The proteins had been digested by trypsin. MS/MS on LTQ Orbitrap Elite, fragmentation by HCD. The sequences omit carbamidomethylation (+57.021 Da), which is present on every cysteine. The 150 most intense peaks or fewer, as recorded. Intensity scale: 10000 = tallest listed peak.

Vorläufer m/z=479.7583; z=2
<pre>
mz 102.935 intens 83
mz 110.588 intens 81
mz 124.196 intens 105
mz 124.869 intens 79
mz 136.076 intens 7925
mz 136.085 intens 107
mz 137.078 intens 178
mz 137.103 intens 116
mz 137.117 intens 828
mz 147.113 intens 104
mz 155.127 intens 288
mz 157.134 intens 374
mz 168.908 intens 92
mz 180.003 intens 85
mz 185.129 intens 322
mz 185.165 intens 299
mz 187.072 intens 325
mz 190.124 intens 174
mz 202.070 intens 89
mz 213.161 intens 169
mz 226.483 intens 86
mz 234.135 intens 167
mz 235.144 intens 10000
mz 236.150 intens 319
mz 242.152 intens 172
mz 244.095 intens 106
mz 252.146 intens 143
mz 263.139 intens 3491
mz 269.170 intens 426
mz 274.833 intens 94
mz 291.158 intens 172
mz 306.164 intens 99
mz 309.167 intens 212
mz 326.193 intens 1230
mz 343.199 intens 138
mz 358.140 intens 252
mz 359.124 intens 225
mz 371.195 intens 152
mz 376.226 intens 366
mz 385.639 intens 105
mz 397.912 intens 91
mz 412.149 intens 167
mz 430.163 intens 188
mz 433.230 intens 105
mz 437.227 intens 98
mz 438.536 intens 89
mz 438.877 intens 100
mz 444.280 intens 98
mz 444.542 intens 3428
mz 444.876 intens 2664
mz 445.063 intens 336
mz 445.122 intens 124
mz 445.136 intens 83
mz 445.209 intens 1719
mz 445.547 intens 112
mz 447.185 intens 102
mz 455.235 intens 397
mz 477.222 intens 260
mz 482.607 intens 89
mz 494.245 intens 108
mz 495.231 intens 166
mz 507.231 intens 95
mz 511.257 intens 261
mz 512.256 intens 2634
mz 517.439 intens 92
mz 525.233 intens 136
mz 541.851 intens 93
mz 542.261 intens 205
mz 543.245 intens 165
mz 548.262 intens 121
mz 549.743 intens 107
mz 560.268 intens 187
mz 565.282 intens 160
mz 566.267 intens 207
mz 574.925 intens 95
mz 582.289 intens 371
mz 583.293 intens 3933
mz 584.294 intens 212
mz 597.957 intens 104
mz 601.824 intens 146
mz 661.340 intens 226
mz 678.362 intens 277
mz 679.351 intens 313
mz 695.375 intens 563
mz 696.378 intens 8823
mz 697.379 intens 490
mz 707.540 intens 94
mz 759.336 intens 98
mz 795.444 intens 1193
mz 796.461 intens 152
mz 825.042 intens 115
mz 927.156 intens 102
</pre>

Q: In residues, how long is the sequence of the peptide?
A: A total of 9 residues.

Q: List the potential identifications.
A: YVLAGEGNK(+8), near certain, 99%

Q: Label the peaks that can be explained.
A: 136.076 -> immonium Y; 137.078 -> immonium Y 13C; 137.117 -> y1-18; 155.127 -> y1; 157.134 -> internal LA-28; 185.129 -> internal LA; 185.165 -> internal VL-28; 187.072 -> internal GE; 213.161 -> internal VL; 235.144 -> a2; 236.150 -> a2 13C; 242.152 -> internal LAG; 244.095 -> internal GEG; 252.146 -> y2-17; 263.139 -> b2; 269.170 -> y2; 309.167 -> y3-17; 326.193 -> y3; 358.140 -> internal GEGN; 371.195 -> internal LAGE; 376.226 -> b3; 437.227 -> y4-18; 455.235 -> y4; 494.245 -> y5-18; 495.231 -> y5-17; 512.256 -> y5; 565.282 -> y6-18; 566.267 -> y6-17; 583.293 -> y6; 584.294 -> y6 13C; 678.362 -> y7-18; 679.351 -> y7-17; 696.378 -> y7; 697.379 -> y7 13C; 795.444 -> y8; 796.461 -> y8 13C

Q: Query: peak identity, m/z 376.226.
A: The peak at m/z 376.226 is b3: the first 3 residues (YVL), charge 1+.